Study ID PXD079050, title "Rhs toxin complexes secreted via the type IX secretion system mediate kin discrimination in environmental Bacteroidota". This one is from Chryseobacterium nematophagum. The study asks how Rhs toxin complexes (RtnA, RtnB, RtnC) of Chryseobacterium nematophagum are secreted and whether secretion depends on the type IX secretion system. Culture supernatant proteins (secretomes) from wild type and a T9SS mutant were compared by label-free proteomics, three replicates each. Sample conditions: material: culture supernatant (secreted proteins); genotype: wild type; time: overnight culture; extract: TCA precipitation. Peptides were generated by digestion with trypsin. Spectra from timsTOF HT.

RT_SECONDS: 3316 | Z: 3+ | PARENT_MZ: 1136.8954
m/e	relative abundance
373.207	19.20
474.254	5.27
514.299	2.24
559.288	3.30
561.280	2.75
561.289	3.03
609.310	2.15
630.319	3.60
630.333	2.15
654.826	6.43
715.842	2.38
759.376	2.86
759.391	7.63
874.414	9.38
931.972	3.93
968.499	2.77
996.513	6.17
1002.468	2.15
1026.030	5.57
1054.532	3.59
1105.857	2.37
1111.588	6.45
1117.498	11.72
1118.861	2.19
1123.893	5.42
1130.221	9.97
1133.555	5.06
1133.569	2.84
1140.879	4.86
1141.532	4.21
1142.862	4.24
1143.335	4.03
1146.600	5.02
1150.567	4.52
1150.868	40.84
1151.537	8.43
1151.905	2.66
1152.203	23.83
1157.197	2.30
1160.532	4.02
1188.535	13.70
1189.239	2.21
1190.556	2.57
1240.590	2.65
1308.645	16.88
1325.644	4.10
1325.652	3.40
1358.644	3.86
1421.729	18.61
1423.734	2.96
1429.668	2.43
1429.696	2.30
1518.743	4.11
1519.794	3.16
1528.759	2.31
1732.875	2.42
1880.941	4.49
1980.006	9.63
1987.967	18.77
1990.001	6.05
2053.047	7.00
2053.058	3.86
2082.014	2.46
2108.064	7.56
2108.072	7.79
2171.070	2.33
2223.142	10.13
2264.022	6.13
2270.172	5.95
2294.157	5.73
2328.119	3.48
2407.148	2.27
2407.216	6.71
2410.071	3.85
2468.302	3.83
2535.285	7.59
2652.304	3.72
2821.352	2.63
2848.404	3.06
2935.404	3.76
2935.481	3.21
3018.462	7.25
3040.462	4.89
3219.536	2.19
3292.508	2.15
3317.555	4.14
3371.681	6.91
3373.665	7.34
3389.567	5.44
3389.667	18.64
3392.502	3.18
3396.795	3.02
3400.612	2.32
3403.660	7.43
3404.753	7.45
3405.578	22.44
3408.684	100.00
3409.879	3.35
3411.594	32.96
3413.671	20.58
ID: SFVAERPYGMVAIPAGSFVAGLADQDPTSTPEK (prob. 0.90)
Modified residues: none; Molecular formula: C152H234N38O49S; Monoisotopic mass: 3407.6708 Da; Share of listed intensity explained: 43%; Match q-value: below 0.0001; Protein: Gliding motility lipoprotein GldK (gldK, A0A3M7L8S6); Position in protein: 42-74; Organism: Chryseobacterium nematophagum; Observed mass: 3407.664 Da
What each peak is: 3408.684 is p | 373.207 is y3 | 1987.967 is y20 | 1421.729 is b13 | 1308.645 is b12 | 1188.535 is y11 | 1117.498 is y10 | 1980.006 is b19 | 874.414 is y8 | 759.391 is y7 | 2535.285 is b25 | 2108.064 is b21 | 3018.462 is b30-H2O | 2407.216 is b24 | 654.826 is b12^2+ | 1026.030 is b20^2+ | 474.254 is y4 | 1146.600 is b23^2+ | 1880.941 is b18 | 1518.743 is b30^2+ | 931.972 is b18-H2O^2+ | 1358.644 is y13 | 2935.404 is b29 | 1054.532 is b21^2+ | 1325.652 is b26^2+ | 559.288 is PAGSFV internal | 2848.404 is b28 | 561.289 is y5 | 1429.668 is y14 | 1528.759 is y15 | 1429.696 is y28-NH3^2+ | 1002.468 is y9